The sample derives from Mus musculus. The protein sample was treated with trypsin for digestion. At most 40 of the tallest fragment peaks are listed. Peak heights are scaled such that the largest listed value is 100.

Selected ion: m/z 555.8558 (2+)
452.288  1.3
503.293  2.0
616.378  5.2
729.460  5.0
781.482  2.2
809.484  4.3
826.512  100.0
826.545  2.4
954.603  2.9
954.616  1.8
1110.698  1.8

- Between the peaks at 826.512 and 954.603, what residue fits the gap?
  The distance between the peaks is 128.091, which fits the residue mass of lysine (K), 128.095.

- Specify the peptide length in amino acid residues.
  9 residues.

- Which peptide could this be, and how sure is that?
  1. [+57.0215]-VKPLLQVTR - very likely, 90%

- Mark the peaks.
  452.288 (int PLLQ), 503.293 (y4), 616.378 (y5), 729.460 (y6), 809.484 (y7-NH3), 826.512 (y7), 954.603 (y8), 1110.698 (precursor)

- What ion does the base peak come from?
  The ion y7 gives the peak at m/z 826.512; it corresponds to the last 7 residues (PLLQVTR), charge 1+.

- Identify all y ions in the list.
  y4, y5, y6, y7 and y8.

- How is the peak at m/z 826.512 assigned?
  Peak m/z 826.512 -> y7: the last 7 residues (PLLQVTR), charge 1+.